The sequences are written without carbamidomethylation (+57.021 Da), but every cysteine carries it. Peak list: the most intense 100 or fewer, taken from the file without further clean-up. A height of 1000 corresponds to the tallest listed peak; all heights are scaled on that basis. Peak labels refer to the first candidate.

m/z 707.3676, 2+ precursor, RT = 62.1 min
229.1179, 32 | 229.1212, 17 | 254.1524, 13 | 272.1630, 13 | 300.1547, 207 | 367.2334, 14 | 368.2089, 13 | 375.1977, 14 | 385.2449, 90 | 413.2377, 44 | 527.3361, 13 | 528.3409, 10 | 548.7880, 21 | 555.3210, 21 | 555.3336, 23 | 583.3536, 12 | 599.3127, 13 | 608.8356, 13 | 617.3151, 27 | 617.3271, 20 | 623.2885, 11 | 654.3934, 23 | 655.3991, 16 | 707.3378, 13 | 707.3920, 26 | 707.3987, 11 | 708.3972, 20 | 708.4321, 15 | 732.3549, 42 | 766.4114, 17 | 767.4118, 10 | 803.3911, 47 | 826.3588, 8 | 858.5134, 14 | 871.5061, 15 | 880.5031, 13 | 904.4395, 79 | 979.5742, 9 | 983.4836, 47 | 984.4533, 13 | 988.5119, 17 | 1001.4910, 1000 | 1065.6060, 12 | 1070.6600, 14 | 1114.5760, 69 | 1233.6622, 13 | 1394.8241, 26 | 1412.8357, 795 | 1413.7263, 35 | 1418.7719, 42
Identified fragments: b2 (229.1179), a3 (272.1630), b3 (300.1547), y3 (375.1977), a4 (385.2449), b4 (413.2377), y10-H2O^2 (548.7880), y5-H2O (599.3127), y5 (617.3271), y6 (732.3549), y7 (803.3911), y8 (904.4395), y9-H2O (983.4836), y9-NH3 (984.4533), y9 (1001.4910), y10 (1114.5760), p (1413.7263)
Rank 1: LDALPTADELEAR
Reliability: very high
PTMs: none; Formula: C60H100N16O23; Theoretical neutral mass: 1412.7147 Da; Explained intensity: 58%; Bond coverage: 8 of 12; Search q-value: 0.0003; Precursor neutral mass: 1412.721 Da

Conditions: enzyme=trypsin. Source instrument: timsTOF HT.